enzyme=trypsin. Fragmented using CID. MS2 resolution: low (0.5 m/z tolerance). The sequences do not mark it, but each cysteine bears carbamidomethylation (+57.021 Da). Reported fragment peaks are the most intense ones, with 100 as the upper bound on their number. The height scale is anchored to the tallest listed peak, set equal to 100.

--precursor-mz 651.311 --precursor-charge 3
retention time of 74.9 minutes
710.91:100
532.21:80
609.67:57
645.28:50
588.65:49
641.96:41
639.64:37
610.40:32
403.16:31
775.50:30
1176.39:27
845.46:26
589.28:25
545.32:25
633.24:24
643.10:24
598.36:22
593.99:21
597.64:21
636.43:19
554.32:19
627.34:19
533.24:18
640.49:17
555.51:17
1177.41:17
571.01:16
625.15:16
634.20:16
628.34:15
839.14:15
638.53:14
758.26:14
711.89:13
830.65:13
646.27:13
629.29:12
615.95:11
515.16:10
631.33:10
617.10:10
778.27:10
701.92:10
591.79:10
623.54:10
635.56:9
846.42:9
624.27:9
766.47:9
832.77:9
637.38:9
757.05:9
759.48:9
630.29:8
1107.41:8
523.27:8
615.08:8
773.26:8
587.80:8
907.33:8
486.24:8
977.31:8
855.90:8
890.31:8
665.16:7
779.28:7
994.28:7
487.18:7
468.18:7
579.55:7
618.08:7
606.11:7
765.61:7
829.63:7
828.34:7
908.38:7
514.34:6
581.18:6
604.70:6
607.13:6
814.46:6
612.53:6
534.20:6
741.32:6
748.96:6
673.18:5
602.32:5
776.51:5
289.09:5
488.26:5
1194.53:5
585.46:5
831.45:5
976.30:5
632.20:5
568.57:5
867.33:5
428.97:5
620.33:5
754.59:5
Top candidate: DCFNQIESLSLLENNR
Match confidence: 0.99
Modified residues: only the fixed ones
Formula: C81H130N24O30S
Calculated mass: 1950.9105 Da
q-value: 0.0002
Identified fragments: b12^2+ at 710.91, y4 at 532.21, y5 at 645.28, b10-H2O^2+ at 588.65, y3 at 403.16, b13^2+ at 775.50, y7 at 845.46, b9-H2O^2+ at 545.32, b10^2+ at 597.64, b9^2+ at 554.32, y5-H2O at 627.34, y4 iso1 at 533.24, y14^2+ at 839.14, y6 at 758.26, y5 iso1 at 646.27, b6 at 778.27, b12-H2O^2+ at 701.92, y7 iso1 at 846.42, b13-H2O^2+ at 766.47, b9 at 1107.41, y9^2+ at 523.27, y10^2+ at 587.80, b7 at 907.33, b7-NH3 at 890.31, b5 at 665.16, b8 at 994.28, y13^2+ at 765.61, y7-NH3 at 828.34, y6-NH3 at 741.32, y2 at 289.09, b10 at 1194.53, b8-H2O at 976.30